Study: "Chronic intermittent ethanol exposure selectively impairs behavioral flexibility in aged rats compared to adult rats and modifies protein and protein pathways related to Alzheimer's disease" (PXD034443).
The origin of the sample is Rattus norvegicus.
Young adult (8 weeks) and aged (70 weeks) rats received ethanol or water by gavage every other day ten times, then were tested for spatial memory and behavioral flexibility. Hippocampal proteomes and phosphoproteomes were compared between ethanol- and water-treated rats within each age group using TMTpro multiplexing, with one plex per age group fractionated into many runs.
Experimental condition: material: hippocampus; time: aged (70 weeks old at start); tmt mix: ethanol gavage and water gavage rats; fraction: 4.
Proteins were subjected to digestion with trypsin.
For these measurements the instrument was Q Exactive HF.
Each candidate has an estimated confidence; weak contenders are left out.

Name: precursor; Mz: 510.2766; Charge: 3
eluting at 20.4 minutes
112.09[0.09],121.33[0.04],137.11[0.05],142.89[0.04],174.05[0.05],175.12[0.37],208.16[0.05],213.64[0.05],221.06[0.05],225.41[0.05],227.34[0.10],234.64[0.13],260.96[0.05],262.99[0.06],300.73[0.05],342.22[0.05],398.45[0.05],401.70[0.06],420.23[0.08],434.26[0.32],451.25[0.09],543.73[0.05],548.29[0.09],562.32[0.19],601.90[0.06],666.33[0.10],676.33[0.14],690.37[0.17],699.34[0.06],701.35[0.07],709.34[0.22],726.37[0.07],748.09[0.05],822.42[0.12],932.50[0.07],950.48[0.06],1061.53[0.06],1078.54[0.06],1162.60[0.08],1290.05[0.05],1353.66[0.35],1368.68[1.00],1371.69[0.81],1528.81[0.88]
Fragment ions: 175.12: y1 | 234.64: y3²⁺ | 726.37: y5 | 420.23: y6²⁺ | 548.29: y8²⁺ | 434.26: b1 | 562.32: b2 | 690.37: b3 | 932.50: b5 | 451.25: y3-NH3 | 709.34: y5-NH3 | 822.42: y6-NH3 | 950.48: y7-NH3 | 1078.54: y8-NH3 | 1528.81: precursor | 112.09: imm(R-NH3)
Assignment: (tmtpro)-EQQIEEHRR (very high)
Modifications: a TMTpro tag on the N-terminus | Formula: C57[13C]7H106N20[15N]2O21 | Calculated monoisotopic mass: 1527.8078 Da | Mass error: +0.1 ppm | Explained intensity: 45% | Backbone bonds with an ion: 7 of 8 | Organism: Rattus norvegicus | Neutral mass: 1527.808 Da | Order not shown by the fragments: H7-R8